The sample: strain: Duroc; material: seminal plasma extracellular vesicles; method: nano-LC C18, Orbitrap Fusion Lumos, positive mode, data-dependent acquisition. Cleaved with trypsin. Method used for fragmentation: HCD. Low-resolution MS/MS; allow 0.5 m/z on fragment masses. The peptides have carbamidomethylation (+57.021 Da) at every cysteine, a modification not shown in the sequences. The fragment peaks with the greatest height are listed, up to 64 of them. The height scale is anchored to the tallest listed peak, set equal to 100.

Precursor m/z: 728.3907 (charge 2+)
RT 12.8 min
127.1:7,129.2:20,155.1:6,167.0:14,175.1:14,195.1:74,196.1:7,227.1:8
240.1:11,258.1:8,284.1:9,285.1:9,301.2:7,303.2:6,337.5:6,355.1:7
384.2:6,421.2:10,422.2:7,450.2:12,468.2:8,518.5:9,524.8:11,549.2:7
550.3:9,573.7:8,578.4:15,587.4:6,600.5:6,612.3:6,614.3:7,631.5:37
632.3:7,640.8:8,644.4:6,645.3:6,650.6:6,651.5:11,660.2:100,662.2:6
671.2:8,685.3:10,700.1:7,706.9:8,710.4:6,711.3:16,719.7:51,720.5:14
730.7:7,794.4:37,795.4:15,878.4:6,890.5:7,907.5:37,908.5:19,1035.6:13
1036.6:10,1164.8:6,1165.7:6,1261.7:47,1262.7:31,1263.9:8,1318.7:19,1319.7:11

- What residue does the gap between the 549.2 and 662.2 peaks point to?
  The observed gap, 113.0, agrees with the residue mass of leucine or isoleucine (L/I), 113.1.

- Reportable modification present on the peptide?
  No, none.

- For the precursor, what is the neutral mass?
  1454.767 Da, from (m/z − 1.00728) × 2.

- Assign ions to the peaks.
  y1 175.1, y2 303.2, y3 450.2, y4 578.4, y6 794.4, y7 907.5, y8 1035.6, y8^2 518.5, y9 1164.8, y10 1261.7, y10^2 631.5, y11 1318.7, y11^2 660.2, b2 195.1, b4 421.2, b5 549.2, b6 662.2, b8 878.4, y7-NH3 890.5, b6-H2O 644.4, b6-NH3 645.3, a2 167.0, precursor-H2O^2 719.7, y6 iso1 795.4, y7 iso1 908.5, y8 iso1 1036.6, y9 iso1 1165.7, y10 iso1 1262.7, y11 iso1 1319.7

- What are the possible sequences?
  HGPEKLSEKFQR (99%)

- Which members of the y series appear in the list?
  y1, y2, y3, y4, y6, y7, y8, y9, y10 and y11.